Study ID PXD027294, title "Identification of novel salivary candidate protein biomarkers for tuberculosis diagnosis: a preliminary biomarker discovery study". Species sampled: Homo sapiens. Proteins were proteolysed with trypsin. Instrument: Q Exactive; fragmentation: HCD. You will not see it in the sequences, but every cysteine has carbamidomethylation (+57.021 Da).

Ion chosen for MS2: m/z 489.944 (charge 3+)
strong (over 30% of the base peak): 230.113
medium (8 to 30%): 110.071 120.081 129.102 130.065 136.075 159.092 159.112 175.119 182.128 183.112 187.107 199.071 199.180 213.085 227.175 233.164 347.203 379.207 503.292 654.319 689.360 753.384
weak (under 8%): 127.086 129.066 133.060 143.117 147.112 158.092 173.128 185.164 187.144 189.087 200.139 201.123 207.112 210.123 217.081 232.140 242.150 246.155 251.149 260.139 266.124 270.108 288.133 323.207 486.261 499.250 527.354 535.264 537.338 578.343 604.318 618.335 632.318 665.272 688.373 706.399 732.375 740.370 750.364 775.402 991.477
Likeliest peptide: none found